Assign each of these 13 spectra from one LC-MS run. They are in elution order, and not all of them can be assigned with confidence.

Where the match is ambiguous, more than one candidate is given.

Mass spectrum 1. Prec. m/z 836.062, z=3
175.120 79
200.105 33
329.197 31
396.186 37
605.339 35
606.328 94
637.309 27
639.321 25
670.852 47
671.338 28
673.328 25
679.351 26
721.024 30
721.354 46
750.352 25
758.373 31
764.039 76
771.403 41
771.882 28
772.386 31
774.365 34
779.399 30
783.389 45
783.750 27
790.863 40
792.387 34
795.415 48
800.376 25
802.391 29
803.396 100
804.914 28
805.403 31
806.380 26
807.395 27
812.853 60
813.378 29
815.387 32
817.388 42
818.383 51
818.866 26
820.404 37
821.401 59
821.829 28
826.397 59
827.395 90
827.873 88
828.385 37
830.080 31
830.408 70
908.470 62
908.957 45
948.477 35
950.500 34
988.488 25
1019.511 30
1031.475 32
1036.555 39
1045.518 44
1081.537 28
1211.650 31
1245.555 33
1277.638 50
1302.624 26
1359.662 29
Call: TDEANC[+57.0215]PTK[+14.0157]RPEEVC[+57.0215]GPTQFR
How sure: long shot, 20%
Other possibilities: TDEANC[+57.0215]PTKRPE[+14.0157]EVC[+57.0215]GPTQFR (long shot, 5%); TDEANC[+57.0215]PTKRPEE[+14.0157]VC[+57.0215]GPTQFR (long shot, 5%)
Same sequence; the site is what is uncertain.
Fragment ions (best match): 175.120 [y1], 812.853 [b14-17^2], 908.470 [y15^2], 988.488 [y16^2], 1045.518 [y17^2]

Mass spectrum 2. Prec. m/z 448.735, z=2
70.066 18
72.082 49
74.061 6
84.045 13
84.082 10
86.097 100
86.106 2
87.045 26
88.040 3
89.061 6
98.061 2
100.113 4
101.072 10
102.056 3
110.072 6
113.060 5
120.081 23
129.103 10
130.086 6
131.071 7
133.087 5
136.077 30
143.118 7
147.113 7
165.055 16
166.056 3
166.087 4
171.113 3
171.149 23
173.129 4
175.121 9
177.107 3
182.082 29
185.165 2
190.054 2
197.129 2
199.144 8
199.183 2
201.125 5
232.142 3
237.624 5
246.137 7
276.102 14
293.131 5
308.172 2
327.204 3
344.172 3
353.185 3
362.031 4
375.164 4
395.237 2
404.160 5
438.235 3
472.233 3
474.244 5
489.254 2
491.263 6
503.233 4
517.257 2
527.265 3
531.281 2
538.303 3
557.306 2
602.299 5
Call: VVGAM[+15.9949]QLY
How sure: likely, 65%
Other possibilities: none found
Fragment ions: 72.082 [immonium V], 84.045 [immonium Q-17], 86.097 [immonium L/I], 101.072 [immonium Q], 136.077 [immonium Y], 171.149 [a2], 182.082 [y1], 199.144 [b2], 276.102 [internal M[+15.9949]Q], 327.204 [b4], 404.160 [internal GAM[+15.9949]Q], 474.244 [b5], 538.303 [b6-64], 602.299 [b6]

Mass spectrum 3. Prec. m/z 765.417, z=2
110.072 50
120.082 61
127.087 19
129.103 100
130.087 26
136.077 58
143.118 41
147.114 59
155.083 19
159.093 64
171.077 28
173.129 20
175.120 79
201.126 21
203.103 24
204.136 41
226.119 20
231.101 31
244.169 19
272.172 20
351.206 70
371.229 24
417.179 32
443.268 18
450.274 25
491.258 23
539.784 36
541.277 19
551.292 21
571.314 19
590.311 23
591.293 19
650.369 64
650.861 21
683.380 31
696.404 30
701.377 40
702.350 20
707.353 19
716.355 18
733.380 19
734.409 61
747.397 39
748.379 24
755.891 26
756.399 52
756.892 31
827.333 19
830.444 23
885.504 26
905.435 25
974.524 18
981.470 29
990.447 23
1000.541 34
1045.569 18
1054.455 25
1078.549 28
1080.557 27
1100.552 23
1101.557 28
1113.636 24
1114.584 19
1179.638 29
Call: unassigned

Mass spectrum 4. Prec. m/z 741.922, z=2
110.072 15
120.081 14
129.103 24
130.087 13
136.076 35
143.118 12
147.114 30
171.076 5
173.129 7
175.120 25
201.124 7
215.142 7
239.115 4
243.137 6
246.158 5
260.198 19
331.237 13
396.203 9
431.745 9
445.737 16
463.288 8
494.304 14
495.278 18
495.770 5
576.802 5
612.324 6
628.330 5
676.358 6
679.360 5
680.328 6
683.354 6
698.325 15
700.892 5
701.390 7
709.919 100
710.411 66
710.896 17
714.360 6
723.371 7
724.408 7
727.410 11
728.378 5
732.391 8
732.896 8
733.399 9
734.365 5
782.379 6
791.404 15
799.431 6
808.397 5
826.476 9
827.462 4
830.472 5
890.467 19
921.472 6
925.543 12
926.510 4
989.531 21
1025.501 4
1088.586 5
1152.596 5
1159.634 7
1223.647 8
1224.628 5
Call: [+28.0313]-KTVTAM[+15.9949]DVVYALK
How sure: very likely, 85%
Other possibilities: none found
Bond coverage: 7 of 12 | From protein: Histone H4 (H4C1, P62805)
Fragment ions: 129.103 [y1-18], 130.087 [y1-17], 136.076 [immonium Y], 147.114 [y1], 260.198 [y2], 331.237 [y3], 396.203 [b7^2], 445.737 [b8^2], 494.304 [y4], 495.278 [b9^2], 576.802 [b10^2], 612.324 [b11^2], 676.358 [b6], 709.919 [prec-64^2], 732.896 [prec-18^2], 733.399 [prec-17^2], 791.404 [b7], 826.476 [b8-64], 890.467 [b8], 925.543 [b9-64], 989.531 [b9], 1152.596 [b10], 1159.634 [b11-64], 1223.647 [b11]

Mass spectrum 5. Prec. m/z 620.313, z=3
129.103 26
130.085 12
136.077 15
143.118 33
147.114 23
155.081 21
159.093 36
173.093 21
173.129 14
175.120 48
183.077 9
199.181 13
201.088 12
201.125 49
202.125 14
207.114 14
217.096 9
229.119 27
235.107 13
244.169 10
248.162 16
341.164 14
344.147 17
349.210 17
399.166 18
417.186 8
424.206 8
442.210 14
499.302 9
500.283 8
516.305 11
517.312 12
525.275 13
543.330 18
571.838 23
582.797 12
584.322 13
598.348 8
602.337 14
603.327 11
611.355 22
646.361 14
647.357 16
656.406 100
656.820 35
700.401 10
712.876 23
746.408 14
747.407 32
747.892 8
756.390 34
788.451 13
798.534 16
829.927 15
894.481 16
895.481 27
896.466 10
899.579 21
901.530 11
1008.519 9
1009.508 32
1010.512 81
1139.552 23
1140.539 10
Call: EAFSLFDK[+14.0157]DGDGTITTK
How sure: toss-up, 45%
Other possibilities: EAFSLFDKD[+14.0157]GDGTITTK (long shot, 15%); EAFSLFDKDGD[+14.0157]GTITTK (long shot, 15%); EAFSLFD[+14.0157]KDGDGTITTK (long shot, 5%)
Same sequence; the site is what is uncertain.
From protein: Calmodulin-1 (CALM1, P0DP23)
Fragment ions (best match): 129.103 [y1-18], 130.085 [y1-17], 147.114 [y1], 173.093 [a2], 183.077 [b2-18], 201.088 [b2], 248.162 [y2], 349.210 [y3], 417.186 [b4-18], 525.275 [y10^2], 582.797 [y11^2], 712.876 [y13^2], 756.390 [y14^2], 829.927 [y15^2]

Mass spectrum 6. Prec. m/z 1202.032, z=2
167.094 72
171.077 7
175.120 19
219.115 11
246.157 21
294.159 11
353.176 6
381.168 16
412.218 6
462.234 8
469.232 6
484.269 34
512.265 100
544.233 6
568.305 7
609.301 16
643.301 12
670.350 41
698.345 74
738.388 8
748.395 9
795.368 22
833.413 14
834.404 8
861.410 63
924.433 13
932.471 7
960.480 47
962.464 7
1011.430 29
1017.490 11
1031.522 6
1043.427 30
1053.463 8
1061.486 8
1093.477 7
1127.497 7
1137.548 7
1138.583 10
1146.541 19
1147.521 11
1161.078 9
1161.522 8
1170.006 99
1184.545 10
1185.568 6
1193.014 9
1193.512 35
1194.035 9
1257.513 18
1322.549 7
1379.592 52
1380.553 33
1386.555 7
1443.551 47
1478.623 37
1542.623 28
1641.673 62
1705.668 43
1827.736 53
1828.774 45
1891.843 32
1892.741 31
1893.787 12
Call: no reliable match

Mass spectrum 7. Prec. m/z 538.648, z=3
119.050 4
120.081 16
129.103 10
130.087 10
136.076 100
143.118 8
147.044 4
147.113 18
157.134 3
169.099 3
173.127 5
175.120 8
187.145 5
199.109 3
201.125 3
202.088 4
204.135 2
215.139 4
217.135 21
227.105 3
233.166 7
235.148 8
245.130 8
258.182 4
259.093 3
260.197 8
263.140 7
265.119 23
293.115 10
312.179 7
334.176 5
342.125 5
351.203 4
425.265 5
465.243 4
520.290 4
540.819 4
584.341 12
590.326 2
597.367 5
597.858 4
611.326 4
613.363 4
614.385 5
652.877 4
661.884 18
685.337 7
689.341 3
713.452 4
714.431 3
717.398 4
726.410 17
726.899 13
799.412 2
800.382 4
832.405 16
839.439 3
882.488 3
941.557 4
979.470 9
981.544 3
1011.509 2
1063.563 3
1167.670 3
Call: VYALPEDLVEVK[+14.0157]PK
How sure: long shot, 35%
Other possibilities: VYALPEDLVE[+14.0157]VKPK (long shot, 10%)
Same sequence; the site is what is uncertain.
Fragment ions (best match): 129.103 [y1-18], 130.087 [y1-17], 136.076 [immonium Y], 147.113 [y1], 235.148 [a2], 245.130 [b2-18], 263.140 [b2], 334.176 [b3], 584.341 [y10^2], 597.367 [y5-17], 614.385 [y5], 713.452 [y6], 941.557 [y8], 1167.670 [y10]

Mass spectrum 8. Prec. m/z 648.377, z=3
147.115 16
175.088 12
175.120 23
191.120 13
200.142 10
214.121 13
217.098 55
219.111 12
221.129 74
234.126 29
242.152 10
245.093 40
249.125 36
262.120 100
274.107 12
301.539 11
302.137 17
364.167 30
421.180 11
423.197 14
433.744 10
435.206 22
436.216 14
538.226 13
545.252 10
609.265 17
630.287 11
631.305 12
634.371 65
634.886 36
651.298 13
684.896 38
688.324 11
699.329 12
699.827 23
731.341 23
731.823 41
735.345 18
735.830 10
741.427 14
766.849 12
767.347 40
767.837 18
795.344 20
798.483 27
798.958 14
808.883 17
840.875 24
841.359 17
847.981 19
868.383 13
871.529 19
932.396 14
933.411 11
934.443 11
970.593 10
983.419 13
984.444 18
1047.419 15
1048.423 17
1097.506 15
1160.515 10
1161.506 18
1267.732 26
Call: TFVNITPAEVGVLVGK[+28.0313]DR
How sure: long shot, 35%
Other possibilities: none found
Fragment ions: 175.120 [y1], 221.129 [a2], 249.125 [b2], 634.371 [y12^2], 684.896 [y13^2], 741.427 [y14^2], 847.981 [y16^2], 871.529 [y8], 970.593 [y9], 1267.732 [y12]

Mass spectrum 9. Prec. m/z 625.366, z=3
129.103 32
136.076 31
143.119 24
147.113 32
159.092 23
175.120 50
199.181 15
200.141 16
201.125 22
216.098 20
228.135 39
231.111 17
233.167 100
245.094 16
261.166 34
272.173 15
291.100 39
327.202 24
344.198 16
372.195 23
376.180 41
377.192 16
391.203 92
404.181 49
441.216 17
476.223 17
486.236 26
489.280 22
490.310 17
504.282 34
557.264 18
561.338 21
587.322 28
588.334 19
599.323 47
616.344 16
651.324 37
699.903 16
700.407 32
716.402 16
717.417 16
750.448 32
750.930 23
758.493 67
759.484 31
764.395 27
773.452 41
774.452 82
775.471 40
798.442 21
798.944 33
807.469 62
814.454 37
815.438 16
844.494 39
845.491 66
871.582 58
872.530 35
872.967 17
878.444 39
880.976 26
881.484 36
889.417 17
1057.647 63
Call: IFNTNNLWISLAAVK[+14.0157]R
How sure: long shot, 35%
Other possibilities: none found
Fragment ions: 159.092 [immonium W], 175.120 [y1], 200.141 [y3-17^2], 233.167 [a2], 261.166 [b2], 699.903 [y12^2], 750.448 [y13^2], 758.493 [y7], 798.442 [y14-18^2], 798.944 [y14-17^2], 807.469 [y14^2], 871.582 [y8], 1057.647 [y9]

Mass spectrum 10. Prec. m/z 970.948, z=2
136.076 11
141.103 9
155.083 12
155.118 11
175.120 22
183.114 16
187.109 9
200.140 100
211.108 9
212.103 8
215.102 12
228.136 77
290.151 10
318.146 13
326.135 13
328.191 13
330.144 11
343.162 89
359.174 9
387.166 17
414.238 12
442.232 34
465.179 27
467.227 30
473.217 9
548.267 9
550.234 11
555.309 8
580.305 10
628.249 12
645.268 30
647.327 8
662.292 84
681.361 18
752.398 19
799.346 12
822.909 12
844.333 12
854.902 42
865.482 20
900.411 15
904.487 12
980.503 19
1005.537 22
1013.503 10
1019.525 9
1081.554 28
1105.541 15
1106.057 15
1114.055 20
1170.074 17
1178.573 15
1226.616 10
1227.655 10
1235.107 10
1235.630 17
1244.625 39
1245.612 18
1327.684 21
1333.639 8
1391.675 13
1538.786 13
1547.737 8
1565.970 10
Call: [+27.9949]-GFPGYM[+15.9949]YTDLATIYER
How sure: very likely, 85%
Other possibilities: none found
Bond coverage: 13 of 15
Fragment ions: 136.076 [immonium Y], 175.120 [y1], 318.146 [internal PGY], 330.144 [b3], 359.174 [a4], 387.166 [b4], 465.179 [internal PGYM[+15.9949]], 467.227 [y3], 550.234 [b5], 580.305 [y4], 628.249 [internal PGYM[+15.9949]Y], 681.361 [y5], 752.398 [y6], 854.902 [y14^2], 865.482 [y7], 980.503 [y8], 1081.554 [y9], 1226.616 [y10-18], 1244.625 [y10], 1391.675 [y11], 1547.737 [y13-64]

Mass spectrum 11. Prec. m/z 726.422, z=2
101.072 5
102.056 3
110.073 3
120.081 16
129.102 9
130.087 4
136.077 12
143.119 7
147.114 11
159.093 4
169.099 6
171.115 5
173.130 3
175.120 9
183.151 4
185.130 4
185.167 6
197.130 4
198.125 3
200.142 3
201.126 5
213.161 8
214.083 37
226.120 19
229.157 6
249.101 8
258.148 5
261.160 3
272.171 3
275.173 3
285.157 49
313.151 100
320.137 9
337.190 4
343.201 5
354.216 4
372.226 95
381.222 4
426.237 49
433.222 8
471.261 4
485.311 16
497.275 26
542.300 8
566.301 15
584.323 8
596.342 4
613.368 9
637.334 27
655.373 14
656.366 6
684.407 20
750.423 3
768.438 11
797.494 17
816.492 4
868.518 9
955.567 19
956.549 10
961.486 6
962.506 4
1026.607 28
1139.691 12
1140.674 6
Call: [+27.9949]-ANVIASALAQIPQK
How sure: very likely, 90%
Other possibilities: none found
Bond coverage: 11 of 13 | From protein: UDP-glucuronosyltransferase 2B7 (UGT2B7, P16662)
Fragment ions: 101.072 [immonium Q], 129.102 [y1-18], 130.087 [y1-17], 147.114 [y1], 185.130 [internal IA], 185.167 [internal VI-28], 198.125 [internal PQ-28], 213.161 [internal VI], 214.083 [b2], 226.120 [internal PQ], 258.148 [y2-17], 275.173 [y2], 285.157 [a3], 313.151 [b3], 343.201 [internal IASA], 354.216 [y3-18], 372.226 [y3], 426.237 [b4], 485.311 [y4], 497.275 [b5], 566.301 [b6-18], 596.342 [y5-17], 613.368 [y5], 637.334 [b7-18], 684.407 [y6], 750.423 [b8-18], 797.494 [y7], 955.567 [y9], 1026.607 [y10], 1139.691 [y11]

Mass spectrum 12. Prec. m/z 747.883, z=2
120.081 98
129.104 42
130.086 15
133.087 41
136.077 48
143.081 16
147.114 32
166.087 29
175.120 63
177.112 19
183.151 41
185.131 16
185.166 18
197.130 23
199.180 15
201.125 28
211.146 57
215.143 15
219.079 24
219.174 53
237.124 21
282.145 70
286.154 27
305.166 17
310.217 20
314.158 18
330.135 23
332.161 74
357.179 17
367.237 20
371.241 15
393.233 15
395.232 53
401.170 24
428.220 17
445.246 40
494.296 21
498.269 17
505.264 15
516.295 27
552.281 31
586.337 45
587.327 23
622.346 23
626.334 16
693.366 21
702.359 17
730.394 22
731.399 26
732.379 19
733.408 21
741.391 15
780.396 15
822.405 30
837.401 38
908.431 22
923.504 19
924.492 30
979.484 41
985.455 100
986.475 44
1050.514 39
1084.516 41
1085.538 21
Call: W[+31.9898]LLAAAGVEFEEK
How sure: very likely, 90%
Other possibilities: none found
Bond coverage: 6 of 12
Fragment ions: 120.081 [immonium F], 129.104 [y1-18], 130.086 [y1-17], 147.114 [y1], 332.161 [b2], 357.179 [internal AGVE], 445.246 [b3], 498.269 [b4-18], 587.327 [b5], 837.401 [y7], 908.431 [y8], 979.484 [y9], 1050.514 [y10]

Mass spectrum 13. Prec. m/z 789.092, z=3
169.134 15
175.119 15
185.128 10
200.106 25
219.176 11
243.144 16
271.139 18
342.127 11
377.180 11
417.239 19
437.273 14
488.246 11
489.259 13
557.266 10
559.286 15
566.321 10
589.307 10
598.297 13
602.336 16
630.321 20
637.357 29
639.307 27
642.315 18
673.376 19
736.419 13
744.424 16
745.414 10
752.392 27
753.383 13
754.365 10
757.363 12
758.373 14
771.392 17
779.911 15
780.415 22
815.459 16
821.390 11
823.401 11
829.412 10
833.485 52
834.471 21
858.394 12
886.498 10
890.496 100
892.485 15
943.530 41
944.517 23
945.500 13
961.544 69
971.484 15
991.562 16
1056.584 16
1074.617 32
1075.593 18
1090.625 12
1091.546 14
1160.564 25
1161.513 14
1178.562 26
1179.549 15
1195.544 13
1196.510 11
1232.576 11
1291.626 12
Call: AGAAPYVQAFDSLLAGPVAEYLK[+14.0157]
How sure: likely, 70%
Other possibilities: AGAAPYVQAFDSLLAGPVAE[+14.0157]YLK (long shot, 10%)
Same sequence; the site is what is uncertain.
Fragment ions (best match): 185.128 [internal LA], 200.106 [b3], 243.144 [a4], 271.139 [b4], 417.239 [y7^2], 437.273 [y3], 488.246 [internal PYVQ], 559.286 [internal PYVQA], 566.321 [y4], 630.321 [b7], 637.357 [y5], 736.419 [y6], 758.373 [b8], 815.459 [y7-18], 829.412 [b9], 833.485 [y7], 890.496 [y8], 943.530 [y9-18], 944.517 [y9-17], 961.544 [y9], 1074.617 [y10], 1161.513 [b12-17], 1178.562 [b12], 1291.626 [b13]

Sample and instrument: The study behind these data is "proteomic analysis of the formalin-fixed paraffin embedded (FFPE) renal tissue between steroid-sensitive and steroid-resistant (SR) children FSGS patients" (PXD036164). The biological material was derived from Homo sapiens. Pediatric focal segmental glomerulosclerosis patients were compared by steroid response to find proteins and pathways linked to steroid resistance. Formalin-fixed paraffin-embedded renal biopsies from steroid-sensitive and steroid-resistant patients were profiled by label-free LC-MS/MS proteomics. Conditions of this sample: material: kidney biopsy, formalin-fixed paraffin-embedded; clinical group: focal segmental glomerulosclerosis (children). Cleavage enzyme: trypsin. Spectra were recorded on Q Exactive HF using HCD fragmentation.